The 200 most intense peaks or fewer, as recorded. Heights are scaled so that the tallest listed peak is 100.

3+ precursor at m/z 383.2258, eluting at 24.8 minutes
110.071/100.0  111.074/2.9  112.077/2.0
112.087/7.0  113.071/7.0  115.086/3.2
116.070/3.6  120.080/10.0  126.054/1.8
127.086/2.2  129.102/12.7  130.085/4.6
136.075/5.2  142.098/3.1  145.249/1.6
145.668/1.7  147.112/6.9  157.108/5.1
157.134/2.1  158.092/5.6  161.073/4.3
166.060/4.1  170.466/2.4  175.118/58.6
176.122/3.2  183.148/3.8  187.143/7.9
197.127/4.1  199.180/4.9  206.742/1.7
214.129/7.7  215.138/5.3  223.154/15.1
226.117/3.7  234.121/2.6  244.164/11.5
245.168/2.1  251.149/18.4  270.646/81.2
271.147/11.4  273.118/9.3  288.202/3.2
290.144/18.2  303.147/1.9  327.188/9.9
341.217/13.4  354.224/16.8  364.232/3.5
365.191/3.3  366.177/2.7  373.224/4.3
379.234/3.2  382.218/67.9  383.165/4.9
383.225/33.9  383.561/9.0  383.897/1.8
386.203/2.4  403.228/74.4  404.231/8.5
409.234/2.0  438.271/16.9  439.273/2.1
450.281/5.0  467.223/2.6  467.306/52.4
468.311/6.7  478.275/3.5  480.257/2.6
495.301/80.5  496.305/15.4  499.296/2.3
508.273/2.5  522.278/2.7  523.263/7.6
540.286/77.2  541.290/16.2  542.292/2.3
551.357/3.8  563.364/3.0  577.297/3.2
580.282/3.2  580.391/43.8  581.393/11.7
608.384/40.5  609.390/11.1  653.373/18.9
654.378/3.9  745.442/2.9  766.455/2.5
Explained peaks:
- Imm-H, 110.071
- Imm-H 13C, 111.074
- Imm-R-NH3, 112.087
- y1-H2O+, 157.108
- y1-NH3+, 158.092
- y1+, 175.118
- y1+ 13C, 176.122
- b2+, 214.129
- internal LH-CO, 223.154
- internal GPA, 226.117
- internal LH, 251.149
- y4++, 270.646
- y4++ 13C, 271.147
- y2-NH3+, 273.118
- y2+, 290.144
- y5++, 327.188
- internal LLH, 364.232
- b4-NH3+, 365.191
- internal HID, 366.177
- b7++, 373.224
- prec+++, 383.225
- prec+++ 13C, 383.561
- prec+++ 13C2, 383.897
- y3-NH3+, 386.203
- y3+, 403.228
- y3+ 13C, 404.231
- a5+, 467.306
- a5+ 13C, 468.311
- b5-NH3+, 478.275
- b5+, 495.301
- b5+ 13C, 496.305
- y4-H2O+, 522.278
- y4-NH3+, 523.263
- y4+, 540.286
- y4+ 13C, 541.290
- y4+ 13C2, 542.292
- a6+, 580.391
- a6+ 13C, 581.393
- b6+, 608.384
- b6+ 13C, 609.390
- y5+, 653.373
- y5+ 13C, 654.378
- b7+, 745.442
- y6+, 766.455
Sequence: RGPALLHIDR
Posterior probability: 99%
Also possible: -
Modifications: none
Elemental formula: C50H86N18O13
Calculated monoisotopic mass: 1146.6622 Da
Bond coverage: 7 of 9
Protein: DNA excision repair protein ERCC-6 (ERCC6, Q03468)
Species: Homo sapiens
Observed mass: 1146.656 Da

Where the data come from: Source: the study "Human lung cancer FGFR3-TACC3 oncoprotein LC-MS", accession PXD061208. Organism of origin: Homo sapiens. The study looks for interaction partners that may mediate oncogenesis driven by the FGFR3-TACC3 fusion in lung cancer. FLAG immunoprecipitates from A549 cells expressing FGFR3 or one of two FGFR3-TACC3 fusion variants (FTS, FTL) were analysed by label-free quantitative proteomics. Recorded for this sample: strain: A549; material: cell lysate immunoprecipitate; extract: anti-FLAG immunoprecipitation. The proteins were cleaved with trypsin. Instrument = Orbitrap Exploris 480; fragmentation = HCD.